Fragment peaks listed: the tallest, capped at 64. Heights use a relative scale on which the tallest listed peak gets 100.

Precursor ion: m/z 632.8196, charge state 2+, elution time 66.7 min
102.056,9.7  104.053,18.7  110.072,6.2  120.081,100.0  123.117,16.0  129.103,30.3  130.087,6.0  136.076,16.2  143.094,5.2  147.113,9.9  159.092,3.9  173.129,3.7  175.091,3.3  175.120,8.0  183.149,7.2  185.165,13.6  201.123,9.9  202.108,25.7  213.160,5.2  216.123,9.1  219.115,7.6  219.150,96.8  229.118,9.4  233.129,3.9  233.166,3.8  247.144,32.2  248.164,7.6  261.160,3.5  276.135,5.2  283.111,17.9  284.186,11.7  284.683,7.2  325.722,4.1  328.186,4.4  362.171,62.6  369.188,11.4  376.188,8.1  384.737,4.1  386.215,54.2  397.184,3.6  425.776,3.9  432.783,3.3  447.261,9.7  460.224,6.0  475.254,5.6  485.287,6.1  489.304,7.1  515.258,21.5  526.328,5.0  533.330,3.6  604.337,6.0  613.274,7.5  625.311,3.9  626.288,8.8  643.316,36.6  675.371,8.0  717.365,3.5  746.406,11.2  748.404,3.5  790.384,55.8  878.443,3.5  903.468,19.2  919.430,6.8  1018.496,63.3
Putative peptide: FVDLFQEPGGR (0.99)
Formula: C58H85N15O17
Error: -0.1 ppm
Explained intensity: 66%
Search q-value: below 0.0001
Taxon: Ectocarpus siliculosus
Neutral mass: 1263.625 Da
Fragment ions: [(175.120, "y1+"), (386.215, "y4+"), (515.258, "y5+"), (643.316, "y6+"), (790.384, "y7+"), (903.468, "y8+"), (1018.496, "y9+"), (247.144, "b2+"), (362.171, "b3+"), (475.254, "b4+"), (369.188, "y4-NH3+"), (625.311, "y6-H2O+"), (626.288, "y6-NH3+"), (219.150, "a2+"), (447.261, "a4+"), (201.123, "internal-DL-CO"), (229.118, "internal-DL"), (233.166, "internal-LF-CO"), (261.160, "internal-LF"), (276.135, "internal-FQ"), (328.186, "internal-VDL"), (376.188, "internal-DLF"), (102.056, "immonium E"), (120.081, "immonium F")]

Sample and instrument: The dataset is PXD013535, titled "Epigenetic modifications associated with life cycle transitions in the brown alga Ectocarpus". This one is from Ectocarpus siliculosus. The study surveys histone post-translational modifications in the brown alga Ectocarpus by mass spectrometry of gel-purified histones. It combines this census with ChIP-seq and RNA-seq of sporophyte and gametophyte generations to relate histone marks to generation-biased gene expression. The deposited runs are identification runs. Experimental condition: strain: Ec32; material: histones from isolated nuclei; extract: acid-extracted histones, SDS-PAGE gel band, protease digest. Proteins were proteolysed with trypsin. Note that the data were acquired on Q Exactive HF-X with HCD fragmentation.